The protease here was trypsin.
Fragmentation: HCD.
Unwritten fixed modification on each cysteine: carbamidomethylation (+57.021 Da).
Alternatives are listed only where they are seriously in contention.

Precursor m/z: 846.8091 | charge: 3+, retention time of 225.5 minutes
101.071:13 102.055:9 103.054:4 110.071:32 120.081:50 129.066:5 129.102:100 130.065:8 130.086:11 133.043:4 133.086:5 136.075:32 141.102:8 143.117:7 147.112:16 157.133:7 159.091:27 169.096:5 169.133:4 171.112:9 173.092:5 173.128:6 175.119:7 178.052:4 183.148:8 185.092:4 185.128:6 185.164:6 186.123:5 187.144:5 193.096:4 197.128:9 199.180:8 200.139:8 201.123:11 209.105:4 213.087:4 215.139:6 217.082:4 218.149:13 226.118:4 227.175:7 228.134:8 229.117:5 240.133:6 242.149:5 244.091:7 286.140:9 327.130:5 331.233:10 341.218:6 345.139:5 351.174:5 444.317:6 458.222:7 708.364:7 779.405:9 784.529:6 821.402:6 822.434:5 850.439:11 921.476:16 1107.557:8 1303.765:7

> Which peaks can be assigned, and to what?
{"101.071": "immonium Q", "110.071": "immonium H", "129.102": "y1-H2O", "130.086": "y1-NH3", "136.075": "immonium Y", "143.117": "a2", "147.112": "y1", "159.091": "immonium W", "171.112": "b2", "200.139": "y2-H2O", "201.123": "y2-NH3", "218.149": "y2", "286.140": "b3", "331.233": "y3", "341.218": "internal IVQ", "345.139": "internal GDTA", "351.174": "internal HAAA", "444.317": "y4", "458.222": "b5", "708.364": "b7", "779.405": "b8", "784.529": "y7", "821.402": "b16^2", "850.439": "b9", "921.476": "b10", "1107.557": "b11", "1303.765": "y12"}

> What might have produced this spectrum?
LGDTALHAAAWKGYADIVQLLLAK
Probability: 99%
Could also be: none close

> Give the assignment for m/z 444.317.
The peak at m/z 444.317 is y4: the last 4 residues (LLAK), charge 1+.

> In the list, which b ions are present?
b2, b3, b5, b7, b8, b9, b10, b11 and b16.